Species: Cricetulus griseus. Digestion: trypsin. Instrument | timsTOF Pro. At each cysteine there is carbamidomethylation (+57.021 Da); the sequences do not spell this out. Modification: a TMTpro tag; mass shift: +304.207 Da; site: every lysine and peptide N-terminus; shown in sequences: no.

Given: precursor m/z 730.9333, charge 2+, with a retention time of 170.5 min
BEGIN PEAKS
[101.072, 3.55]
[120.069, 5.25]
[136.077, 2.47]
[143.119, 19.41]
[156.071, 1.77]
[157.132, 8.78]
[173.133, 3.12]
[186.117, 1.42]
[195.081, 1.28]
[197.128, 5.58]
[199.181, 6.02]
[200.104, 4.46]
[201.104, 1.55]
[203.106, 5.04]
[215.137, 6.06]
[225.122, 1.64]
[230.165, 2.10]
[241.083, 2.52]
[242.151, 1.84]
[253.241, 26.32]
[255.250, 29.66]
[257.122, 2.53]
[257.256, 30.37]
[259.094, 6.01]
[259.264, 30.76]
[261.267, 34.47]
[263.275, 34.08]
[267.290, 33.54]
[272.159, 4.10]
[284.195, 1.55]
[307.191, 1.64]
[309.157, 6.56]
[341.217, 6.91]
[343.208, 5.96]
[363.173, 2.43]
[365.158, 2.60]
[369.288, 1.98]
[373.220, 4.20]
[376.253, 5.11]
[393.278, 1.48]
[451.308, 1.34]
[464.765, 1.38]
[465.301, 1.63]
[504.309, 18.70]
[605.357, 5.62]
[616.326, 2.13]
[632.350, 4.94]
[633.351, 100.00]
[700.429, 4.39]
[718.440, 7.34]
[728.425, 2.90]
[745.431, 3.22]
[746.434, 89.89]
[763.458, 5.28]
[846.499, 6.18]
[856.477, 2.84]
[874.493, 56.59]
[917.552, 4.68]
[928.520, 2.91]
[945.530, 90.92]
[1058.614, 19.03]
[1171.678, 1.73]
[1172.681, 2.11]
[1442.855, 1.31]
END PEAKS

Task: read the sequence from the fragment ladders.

For the precursor at m/z 730.9333 in charge state 2+, the neutral mass is 1459.852 Da.

b ladder (N-terminus first), start = proton (1.007):
b1 376.253: +375.246 = A with the terminal +304.21
b2 504.309: +128.056 = Q
b3 633.351: +129.042 = E
b4 746.434: +113.083 = L/I
b5 874.493: +128.059 = Q
b6 945.530: +71.037 = A
b7 1058.614: +113.084 = L/I
Step from the final b ion to the whole peptide (MH+ - H2O): 384.23 = a gap (residues unknown)

Together the steps give AQELQAL(384.23 Da), with each open stretch written as its mass. L = Leu or Ile.

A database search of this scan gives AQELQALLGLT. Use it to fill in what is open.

384.23: LGLT, 384.237 by calculation
The peptide's calculated mass is 1459.857 Da.

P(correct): 0.99
What each peak is: 101.072: immonium Q, 200.104: internal QA, 215.137: y2-H2O, 242.151: internal LQ, 272.159: y3-H2O, 284.195: internal LLG, 376.253: b1, 504.309: b2, 605.357: a3, 616.326: b3-NH3, 633.351: b3, 718.440: a4, 728.425: b4-H2O, 746.434: b4, 846.499: a5, 856.477: b5-H2O, 874.493: b5, 945.530: b6, 1058.614: b7